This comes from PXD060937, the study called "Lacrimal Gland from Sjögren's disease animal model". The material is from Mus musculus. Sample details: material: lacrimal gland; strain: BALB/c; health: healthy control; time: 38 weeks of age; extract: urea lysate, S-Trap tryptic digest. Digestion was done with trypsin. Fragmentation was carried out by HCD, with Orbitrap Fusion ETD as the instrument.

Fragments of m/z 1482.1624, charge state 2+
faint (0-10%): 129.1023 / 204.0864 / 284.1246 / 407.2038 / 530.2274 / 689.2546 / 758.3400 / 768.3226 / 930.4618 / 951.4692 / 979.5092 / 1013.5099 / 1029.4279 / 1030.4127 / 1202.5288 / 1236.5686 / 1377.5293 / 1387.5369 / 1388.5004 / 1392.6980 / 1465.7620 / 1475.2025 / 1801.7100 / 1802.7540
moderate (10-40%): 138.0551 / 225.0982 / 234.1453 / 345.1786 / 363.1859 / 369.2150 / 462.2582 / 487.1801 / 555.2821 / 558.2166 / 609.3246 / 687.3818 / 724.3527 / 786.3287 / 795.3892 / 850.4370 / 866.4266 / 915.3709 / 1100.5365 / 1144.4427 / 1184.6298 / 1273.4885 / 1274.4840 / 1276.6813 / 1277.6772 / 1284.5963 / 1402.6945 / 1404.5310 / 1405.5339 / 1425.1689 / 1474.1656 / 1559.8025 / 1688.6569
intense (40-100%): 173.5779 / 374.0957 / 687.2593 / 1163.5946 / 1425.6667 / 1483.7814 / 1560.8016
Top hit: SHC[Methylthio]IAEVENDEMPADLPSLAADFVESK, 99%
PTMs: methylthio (MMTS) blocking on C3
Chemical formula: C125H195N31O46S3
Calculated monoisotopic mass: 2962.3035 Da
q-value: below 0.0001
Protein match: Albumin (ALB, P02768)
Taxon: Homo sapiens
Measured neutral mass: 2962.310 Da
Fragment matches:
  234.15 y_2
  363.19 y_3
  462.26 y_4
  609.32 y_5
  724.35 y_6
  795.39 y_7
  866.43 y_8
  979.51 y_9
  1163.59 y_11
  1276.68 y_12
  1559.80 y_15
  225.10 b_2
  374.10 b_3
  487.18 b_4
  558.22 b_5
  687.26 b_6
  786.33 b_7
  915.37 b_8
  1144.44 b_10
  1273.49 b_11
  1404.53 b_12
  129.10 y_1-H2O
  345.18 y_3-H2O
  768.32 b_7-H2O
  284.12 internal PAD
  369.22 internal PSLA
  555.28 internal PSLAAD
  1274.48 b_11 iso1
  1277.68 y_12 iso1
  1405.53 b_12 iso1
  1560.80 y_15 iso1